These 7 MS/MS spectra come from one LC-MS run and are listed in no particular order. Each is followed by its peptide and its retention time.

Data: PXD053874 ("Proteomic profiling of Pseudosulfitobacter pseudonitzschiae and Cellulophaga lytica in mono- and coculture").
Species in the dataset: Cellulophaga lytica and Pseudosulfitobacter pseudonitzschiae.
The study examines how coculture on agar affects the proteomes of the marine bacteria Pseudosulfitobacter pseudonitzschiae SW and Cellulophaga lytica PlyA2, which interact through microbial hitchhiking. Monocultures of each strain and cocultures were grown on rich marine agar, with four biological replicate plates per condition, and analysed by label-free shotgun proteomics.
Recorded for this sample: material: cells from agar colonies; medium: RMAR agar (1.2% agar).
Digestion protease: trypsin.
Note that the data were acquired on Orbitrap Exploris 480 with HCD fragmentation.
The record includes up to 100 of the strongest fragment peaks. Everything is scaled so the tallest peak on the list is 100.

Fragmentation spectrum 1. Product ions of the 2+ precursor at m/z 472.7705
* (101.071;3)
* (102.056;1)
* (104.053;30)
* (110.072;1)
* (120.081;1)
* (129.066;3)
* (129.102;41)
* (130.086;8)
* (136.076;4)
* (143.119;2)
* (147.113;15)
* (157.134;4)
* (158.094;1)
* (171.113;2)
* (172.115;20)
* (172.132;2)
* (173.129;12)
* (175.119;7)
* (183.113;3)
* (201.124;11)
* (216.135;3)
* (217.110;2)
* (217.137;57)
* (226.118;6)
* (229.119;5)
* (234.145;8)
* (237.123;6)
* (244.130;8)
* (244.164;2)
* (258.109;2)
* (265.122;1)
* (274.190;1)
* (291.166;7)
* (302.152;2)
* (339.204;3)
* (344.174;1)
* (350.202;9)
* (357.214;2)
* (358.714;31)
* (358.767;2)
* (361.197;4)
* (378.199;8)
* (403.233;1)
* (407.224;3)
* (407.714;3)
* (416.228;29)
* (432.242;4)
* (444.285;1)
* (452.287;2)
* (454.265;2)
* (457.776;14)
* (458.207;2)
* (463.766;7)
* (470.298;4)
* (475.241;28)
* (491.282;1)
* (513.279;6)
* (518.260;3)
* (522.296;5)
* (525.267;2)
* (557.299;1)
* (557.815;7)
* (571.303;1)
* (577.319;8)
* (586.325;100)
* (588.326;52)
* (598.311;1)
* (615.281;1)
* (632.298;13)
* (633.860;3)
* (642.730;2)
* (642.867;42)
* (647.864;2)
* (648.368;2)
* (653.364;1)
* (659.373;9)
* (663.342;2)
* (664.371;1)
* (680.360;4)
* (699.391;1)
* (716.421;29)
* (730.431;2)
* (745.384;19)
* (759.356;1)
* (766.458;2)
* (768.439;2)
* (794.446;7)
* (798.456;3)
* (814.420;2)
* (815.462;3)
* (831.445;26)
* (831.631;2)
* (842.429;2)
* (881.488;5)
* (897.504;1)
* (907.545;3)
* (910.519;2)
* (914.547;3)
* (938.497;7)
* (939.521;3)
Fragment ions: 158.09 is y1-NH3+ | 175.12 is y1+ | 201.12 is a2+ | 229.12 is b2+ | 339.20 is b3-H2O+ | 344.17 is y2-NH3+ | 350.20 is y5-NH3++ | 357.21 is b3+ | 358.71 is y5++ | 361.20 is y2+ | 407.22 is y6-H2O++ | 407.71 is y6-NH3++ | 416.23 is y6++ | 452.29 is b4-H2O+ | 463.77 is precursor-H2O++ | 470.30 is b4+ | 475.24 is y3+ | 571.30 is y4-NH3+ | 588.33 is y4+ | 699.39 is y5-NH3+ | 716.42 is y5+ | 814.42 is y6-NH3+ | 831.45 is y6+
Interpretation: LDKLNWR
Confidence: 0.99
Not ruled out: none
RT (min): 20.2

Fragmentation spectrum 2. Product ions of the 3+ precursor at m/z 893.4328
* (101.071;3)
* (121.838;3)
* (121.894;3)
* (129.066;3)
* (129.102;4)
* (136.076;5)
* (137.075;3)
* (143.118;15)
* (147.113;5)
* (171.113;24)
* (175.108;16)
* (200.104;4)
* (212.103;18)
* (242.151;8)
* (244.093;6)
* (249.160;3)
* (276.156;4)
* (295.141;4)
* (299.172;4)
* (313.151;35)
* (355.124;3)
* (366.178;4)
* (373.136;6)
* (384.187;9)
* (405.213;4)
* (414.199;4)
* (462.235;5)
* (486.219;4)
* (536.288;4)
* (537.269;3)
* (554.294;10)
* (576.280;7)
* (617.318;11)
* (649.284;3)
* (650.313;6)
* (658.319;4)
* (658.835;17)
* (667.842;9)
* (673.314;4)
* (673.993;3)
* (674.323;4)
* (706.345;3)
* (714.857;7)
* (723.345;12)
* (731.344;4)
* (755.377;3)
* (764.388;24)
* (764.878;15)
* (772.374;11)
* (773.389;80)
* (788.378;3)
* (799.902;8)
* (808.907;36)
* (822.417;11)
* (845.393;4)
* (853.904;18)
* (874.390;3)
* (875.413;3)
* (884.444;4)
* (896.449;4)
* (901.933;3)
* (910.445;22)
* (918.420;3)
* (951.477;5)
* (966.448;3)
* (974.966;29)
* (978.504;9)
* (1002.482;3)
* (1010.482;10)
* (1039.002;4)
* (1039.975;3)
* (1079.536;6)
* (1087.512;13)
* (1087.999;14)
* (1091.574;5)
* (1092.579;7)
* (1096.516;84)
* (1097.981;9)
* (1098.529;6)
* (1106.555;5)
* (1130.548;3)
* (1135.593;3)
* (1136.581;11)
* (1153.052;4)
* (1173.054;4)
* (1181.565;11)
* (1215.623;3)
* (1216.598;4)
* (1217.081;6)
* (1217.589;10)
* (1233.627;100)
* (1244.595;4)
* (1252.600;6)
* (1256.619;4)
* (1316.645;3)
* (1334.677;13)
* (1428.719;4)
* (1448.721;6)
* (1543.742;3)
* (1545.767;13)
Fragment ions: 101.07 is imm Q | 136.08 is imm Y | 175.11 is y2+ | 200.10 is internal GAA | 242.15 is internal IGA | 244.09 is internal AGD | 249.16 is a2+ | 299.17 is y4-H2O+ | 373.14 is internal EAGD | 405.21 is b3+ | 414.20 is internal NAID | 658.32 is b11++ | 673.31 is b5+ | 706.35 is b12-NH3++ | 714.86 is b12++ | 772.37 is b13++ | 845.39 is b14-NH3++ | 853.90 is b14++ | 874.39 is b7+ | 901.93 is b15-NH3++ | 910.45 is b15++ | 951.48 is y19-NH3++ | 966.45 is b16-NH3++ | 974.97 is b16++ | 1002.48 is b8+ | 1010.48 is b17++ | 1039.00 is b18++ | 1087.51 is b19-H2O++ | 1088.00 is b19-NH3++ | 1096.52 is b19++ | 1130.55 is b9+ | 1153.05 is b20++ | 1173.05 is b21-NH3++ | 1181.57 is b21++ | 1216.60 is a10+ | 1217.08 is b22++ | 1217.59 is b22++ iso1 | 1244.60 is b10+ | 1252.60 is b23++ | 1428.72 is b12+ | 1543.74 is b13+
Interpretation: IYQMHSNKQNAIDYIEAGDIGAAVG
Confidence: 0.99
Not ruled out: none
RT (min): 33.4

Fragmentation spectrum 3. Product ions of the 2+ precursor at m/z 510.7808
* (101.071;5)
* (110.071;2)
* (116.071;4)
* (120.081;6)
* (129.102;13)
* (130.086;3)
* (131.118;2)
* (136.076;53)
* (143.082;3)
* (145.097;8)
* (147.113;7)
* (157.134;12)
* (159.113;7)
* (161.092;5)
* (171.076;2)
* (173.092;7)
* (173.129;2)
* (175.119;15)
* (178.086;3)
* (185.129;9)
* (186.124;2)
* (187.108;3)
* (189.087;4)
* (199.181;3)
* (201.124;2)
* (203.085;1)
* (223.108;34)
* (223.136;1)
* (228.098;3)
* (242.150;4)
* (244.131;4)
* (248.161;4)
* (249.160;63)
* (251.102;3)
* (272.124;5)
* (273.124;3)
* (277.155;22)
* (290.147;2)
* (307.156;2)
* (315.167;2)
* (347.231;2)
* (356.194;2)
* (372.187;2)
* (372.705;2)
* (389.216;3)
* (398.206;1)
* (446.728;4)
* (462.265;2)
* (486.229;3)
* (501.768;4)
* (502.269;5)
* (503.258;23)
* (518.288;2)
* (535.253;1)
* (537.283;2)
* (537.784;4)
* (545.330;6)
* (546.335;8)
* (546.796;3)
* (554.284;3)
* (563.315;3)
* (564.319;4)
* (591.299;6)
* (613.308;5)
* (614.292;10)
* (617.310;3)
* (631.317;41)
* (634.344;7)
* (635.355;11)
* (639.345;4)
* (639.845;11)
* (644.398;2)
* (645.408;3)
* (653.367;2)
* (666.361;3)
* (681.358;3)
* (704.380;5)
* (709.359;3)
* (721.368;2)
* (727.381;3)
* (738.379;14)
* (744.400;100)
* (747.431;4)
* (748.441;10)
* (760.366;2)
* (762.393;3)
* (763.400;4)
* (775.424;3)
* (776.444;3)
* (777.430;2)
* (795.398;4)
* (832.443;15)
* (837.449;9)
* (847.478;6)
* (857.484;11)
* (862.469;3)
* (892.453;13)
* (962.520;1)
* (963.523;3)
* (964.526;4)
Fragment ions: 101.07 is imm Q | 136.08 is imm Y | 175.12 is y1+ | 242.15 is internal IQ | 249.16 is a2+ | 277.16 is b2+ | 290.15 is y2+ | 307.16 is y5-H2O++ | 356.19 is internal IQN | 372.19 is y3-NH3+ | 372.71 is y6++ | 389.22 is y3+ | 486.23 is y4-NH3+ | 501.77 is precursor-H2O++ | 502.27 is precursor-NH3++ | 503.26 is y4+ | 613.31 is y5-H2O+ | 614.29 is y5-NH3+ | 631.32 is y5+ | 727.38 is y6-NH3+ | 744.40 is y6+ | 857.48 is y7+
Interpretation: YIIQNVDR
Confidence: 0.99
Not ruled out: none
RT (min): 20.3

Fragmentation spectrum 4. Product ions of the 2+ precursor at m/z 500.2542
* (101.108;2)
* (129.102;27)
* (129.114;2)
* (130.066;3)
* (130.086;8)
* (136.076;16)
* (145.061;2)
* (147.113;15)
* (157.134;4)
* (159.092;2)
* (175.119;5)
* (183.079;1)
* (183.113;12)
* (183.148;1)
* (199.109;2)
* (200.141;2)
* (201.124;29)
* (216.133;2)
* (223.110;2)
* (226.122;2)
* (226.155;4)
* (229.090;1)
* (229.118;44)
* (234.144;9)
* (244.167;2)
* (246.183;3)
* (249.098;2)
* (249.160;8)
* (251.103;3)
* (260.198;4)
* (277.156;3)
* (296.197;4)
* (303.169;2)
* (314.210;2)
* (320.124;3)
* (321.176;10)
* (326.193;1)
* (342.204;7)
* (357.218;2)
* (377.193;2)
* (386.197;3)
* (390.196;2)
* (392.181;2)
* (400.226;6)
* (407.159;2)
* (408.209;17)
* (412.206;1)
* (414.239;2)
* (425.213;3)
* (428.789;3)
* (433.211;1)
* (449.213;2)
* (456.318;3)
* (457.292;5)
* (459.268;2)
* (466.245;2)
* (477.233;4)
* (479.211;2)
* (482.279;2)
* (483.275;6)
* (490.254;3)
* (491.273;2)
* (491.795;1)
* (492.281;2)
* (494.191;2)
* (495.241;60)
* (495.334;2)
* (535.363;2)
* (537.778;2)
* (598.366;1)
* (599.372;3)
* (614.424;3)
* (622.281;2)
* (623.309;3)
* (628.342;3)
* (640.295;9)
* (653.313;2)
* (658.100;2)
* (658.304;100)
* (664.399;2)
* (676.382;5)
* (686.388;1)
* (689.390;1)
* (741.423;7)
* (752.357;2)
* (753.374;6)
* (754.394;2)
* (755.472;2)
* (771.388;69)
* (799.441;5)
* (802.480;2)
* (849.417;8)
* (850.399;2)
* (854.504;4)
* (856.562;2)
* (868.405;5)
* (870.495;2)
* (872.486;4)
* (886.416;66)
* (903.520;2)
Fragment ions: 101.11 is imm K | 129.10 is y1-H2O+ | 130.09 is y1-NH3+ | 136.08 is imm Y | 147.11 is y1+ | 201.12 is a2+ | 216.13 is y2-H2O+ | 223.11 is internal YS-CO | 229.12 is b2+ | 234.14 is y2+ | 249.16 is internal IY-CO | 251.10 is internal YS | 277.16 is internal IY | 303.17 is y3-H2O+ | 314.21 is a3+ | 321.18 is y3+ | 342.20 is b3+ | 377.19 is y7-H2O++ | 386.20 is y7++ | 390.20 is y4-H2O+ | 392.18 is internal DIY | 408.21 is y4+ | 477.23 is y5-H2O+ | 479.21 is internal DIYS | 495.24 is y5+ | 640.30 is y6-H2O+ | 658.30 is y6+ | 753.37 is y7-H2O+ | 771.39 is y7+ | 868.41 is y8-H2O+ | 886.42 is y8+
Interpretation: LDIYSSSSK
Confidence: 0.99
Not ruled out: none
RT (min): 17.8

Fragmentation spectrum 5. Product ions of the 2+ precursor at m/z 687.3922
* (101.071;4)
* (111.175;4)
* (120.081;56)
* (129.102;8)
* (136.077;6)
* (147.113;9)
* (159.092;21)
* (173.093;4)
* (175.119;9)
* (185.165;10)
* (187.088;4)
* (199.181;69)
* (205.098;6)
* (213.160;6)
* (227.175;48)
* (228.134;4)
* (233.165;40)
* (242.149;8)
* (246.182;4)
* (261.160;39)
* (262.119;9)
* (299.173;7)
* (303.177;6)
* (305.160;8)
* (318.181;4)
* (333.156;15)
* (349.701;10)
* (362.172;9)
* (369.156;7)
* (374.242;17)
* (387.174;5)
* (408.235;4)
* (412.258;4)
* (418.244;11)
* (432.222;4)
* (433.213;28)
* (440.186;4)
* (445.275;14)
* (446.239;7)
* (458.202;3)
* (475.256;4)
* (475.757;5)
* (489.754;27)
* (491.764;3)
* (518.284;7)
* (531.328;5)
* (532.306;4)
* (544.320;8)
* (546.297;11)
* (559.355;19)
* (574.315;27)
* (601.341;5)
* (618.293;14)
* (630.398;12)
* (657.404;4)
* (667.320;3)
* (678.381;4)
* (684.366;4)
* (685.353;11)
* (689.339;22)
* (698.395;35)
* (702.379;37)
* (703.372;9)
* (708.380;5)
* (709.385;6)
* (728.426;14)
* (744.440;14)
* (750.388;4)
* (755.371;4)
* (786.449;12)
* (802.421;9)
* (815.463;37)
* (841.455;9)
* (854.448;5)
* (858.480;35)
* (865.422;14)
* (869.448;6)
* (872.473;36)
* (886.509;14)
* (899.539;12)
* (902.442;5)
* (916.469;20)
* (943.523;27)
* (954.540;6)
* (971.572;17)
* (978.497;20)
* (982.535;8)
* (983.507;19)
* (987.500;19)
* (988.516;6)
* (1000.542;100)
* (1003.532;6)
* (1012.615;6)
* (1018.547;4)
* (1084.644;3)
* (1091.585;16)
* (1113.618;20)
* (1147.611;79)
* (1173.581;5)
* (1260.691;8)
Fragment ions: 101.07 is imm Q | 120.08 is imm F | 129.10 is y1-H2O+ | 147.11 is y1+ | 199.18 is a2+ | 205.10 is internal FG | 227.18 is b2+ | 228.13 is internal GAV | 233.17 is internal LF-CO | 242.15 is internal IQ | 246.18 is y2+ | 261.16 is internal LF | 262.12 is internal FGG | 299.17 is internal GGAI | 318.18 is internal LFG | 333.16 is internal FGGA | 374.24 is b3+ | 408.24 is y8++ | 445.28 is y5+ | 491.76 is y11-H2O++ | 574.32 is y6+ | 678.38 is precursor-H2O++ | 684.37 is y7-H2O+ | 685.35 is y7-NH3+ | 702.38 is y7+ | 815.46 is y8+ | 886.51 is y9+ | 943.52 is y10+ | 982.54 is b10-H2O+ | 983.51 is b10-NH3+ | 1000.54 is b10+ | 1147.61 is y12+ | 1260.69 is y13+
Interpretation: LLFGGAIQEAGAVK
Confidence: 0.99
Not ruled out: none
RT (min): 33.5

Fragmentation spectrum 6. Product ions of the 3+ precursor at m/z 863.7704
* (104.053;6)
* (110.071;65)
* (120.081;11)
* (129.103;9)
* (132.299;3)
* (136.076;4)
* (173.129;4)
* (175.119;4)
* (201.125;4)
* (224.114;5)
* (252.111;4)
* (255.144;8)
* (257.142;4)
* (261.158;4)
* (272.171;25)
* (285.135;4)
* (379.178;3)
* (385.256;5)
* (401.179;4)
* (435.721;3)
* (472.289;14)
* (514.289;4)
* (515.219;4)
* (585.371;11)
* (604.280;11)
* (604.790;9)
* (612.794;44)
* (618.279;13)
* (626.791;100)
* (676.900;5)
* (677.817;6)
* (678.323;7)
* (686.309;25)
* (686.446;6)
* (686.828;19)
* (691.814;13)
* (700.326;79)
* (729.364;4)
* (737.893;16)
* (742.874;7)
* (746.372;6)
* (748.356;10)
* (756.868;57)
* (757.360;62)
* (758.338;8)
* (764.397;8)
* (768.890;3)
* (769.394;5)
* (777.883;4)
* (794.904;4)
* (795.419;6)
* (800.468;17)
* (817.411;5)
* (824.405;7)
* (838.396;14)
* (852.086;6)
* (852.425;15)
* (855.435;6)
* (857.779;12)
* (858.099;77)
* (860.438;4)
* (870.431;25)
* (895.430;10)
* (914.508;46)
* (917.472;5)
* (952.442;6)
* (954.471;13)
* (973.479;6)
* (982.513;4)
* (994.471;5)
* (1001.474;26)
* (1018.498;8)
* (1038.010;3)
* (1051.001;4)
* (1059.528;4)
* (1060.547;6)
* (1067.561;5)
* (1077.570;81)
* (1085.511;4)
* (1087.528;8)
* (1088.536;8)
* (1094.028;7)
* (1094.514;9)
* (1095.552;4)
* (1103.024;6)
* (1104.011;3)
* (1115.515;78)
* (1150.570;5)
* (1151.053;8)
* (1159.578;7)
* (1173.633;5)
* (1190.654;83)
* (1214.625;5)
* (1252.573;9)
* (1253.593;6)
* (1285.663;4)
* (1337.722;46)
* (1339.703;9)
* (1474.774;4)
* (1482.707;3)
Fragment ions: 104.05 is imm M | 110.07 is imm H | 120.08 is imm F | 136.08 is imm Y | 173.13 is internal LS-CO | 175.12 is y1+ | 201.13 is internal LS | 224.11 is internal NH-CO | 252.11 is internal NH | 255.14 is y2-NH3+ | 257.14 is internal HF-CO | 261.16 is internal FL | 272.17 is y2+ | 285.14 is internal HF | 379.18 is b6++ | 385.26 is y3+ | 401.18 is b3+ | 435.72 is b7++ | 472.29 is y4+ | 515.22 is b4+ | 585.37 is y5+ | 618.28 is b10-NH3++ | 626.79 is b10++ | 691.81 is b11-NH3++ | 700.33 is b11++ | 737.89 is y12++ | 748.36 is b12-NH3++ | 756.87 is b12++ | 800.47 is y7+ | 838.40 is b13++ | 852.43 is b7-H2O+ | 858.10 is precursor-NH3+++ | 860.44 is y14++ | 870.43 is b7+ | 895.43 is b14++ | 914.51 is y8+ | 952.44 is b15++ | 973.48 is a8+ | 1001.47 is b8+ | 1051.00 is b17-NH3++ | 1060.55 is y9-NH3+ | 1077.57 is y9+ | 1087.53 is a9+ | 1088.54 is a9+ iso1 | 1094.03 is b18-H2O++ | 1094.51 is b18-NH3++ | 1103.02 is b18++ | 1115.52 is b9+ | 1150.57 is b19-H2O++ | 1151.05 is b19-NH3++ | 1159.58 is b19++ | 1173.63 is y10-NH3+ | 1190.65 is y10+ | 1252.57 is b10+ | 1337.72 is y11+ | 1474.77 is y12+
Interpretation: RDENLELMNHFLYNNTLSIPR
Confidence: 0.99
Not ruled out: none
RT (min): 38.2

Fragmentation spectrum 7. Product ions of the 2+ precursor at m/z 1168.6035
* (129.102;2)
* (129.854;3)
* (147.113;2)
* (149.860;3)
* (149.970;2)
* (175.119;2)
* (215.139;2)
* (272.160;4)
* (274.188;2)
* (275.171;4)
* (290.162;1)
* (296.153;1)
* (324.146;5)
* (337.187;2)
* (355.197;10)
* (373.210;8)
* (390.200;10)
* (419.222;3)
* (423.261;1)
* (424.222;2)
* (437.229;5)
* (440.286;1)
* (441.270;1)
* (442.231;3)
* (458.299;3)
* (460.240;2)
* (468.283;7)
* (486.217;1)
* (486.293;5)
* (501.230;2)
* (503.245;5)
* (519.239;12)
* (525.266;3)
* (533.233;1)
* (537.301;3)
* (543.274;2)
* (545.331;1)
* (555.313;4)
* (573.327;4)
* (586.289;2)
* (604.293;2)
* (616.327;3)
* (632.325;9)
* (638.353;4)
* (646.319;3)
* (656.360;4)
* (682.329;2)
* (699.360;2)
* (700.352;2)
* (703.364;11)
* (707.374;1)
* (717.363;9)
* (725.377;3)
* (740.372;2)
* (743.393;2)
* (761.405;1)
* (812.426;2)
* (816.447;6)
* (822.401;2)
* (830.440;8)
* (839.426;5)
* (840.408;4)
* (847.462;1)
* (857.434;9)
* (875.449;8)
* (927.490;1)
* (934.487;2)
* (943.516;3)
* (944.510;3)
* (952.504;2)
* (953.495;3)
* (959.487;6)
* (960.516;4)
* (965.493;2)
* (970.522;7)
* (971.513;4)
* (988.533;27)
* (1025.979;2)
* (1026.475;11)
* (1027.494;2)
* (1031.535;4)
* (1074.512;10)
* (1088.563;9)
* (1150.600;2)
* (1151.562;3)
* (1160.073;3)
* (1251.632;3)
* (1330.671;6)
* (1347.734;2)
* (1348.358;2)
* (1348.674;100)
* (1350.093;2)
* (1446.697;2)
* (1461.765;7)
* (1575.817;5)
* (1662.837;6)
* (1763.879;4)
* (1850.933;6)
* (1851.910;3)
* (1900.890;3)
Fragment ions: 129.10 is y1-H2O+ | 147.11 is y1+ | 215.14 is internal IT | 272.16 is b3+ | 275.17 is y3+ | 355.20 is b4-H2O+ | 373.21 is b4+ | 390.20 is y4+ | 458.30 is a5+ | 468.28 is b5-H2O+ | 486.29 is b5+ | 501.23 is y5-H2O+ | 519.24 is y5+ | 533.23 is internal PYGSQ | 545.33 is a6+ | 555.31 is b6-H2O+ | 573.33 is b6+ | 632.33 is y6+ | 646.32 is internal PYGSQL | 656.36 is b7-H2O+ | 703.36 is y7+ | 743.39 is b8-H2O+ | 761.41 is b8+ | 816.45 is y8+ | 857.43 is b9-H2O+ | 875.45 is b9+ | 927.49 is y9-NH3+ | 944.51 is y9+ | 970.52 is b10-H2O+ | 971.51 is b10-NH3+ | 988.53 is b10+ | 1031.54 is y10+ | 1088.56 is y11+ | 1251.63 is y12+ | 1330.67 is y13-H2O+ | 1348.67 is y13+ | 1461.77 is y14+ | 1575.82 is y15+ | 1662.84 is y16+ | 1763.88 is y17+ | 1850.93 is y18+
Interpretation: TGITLSTSNIPYGSQLAIEN(deam)GAK
Confidence: 0.99
Not ruled out: none
RT (min): 34.5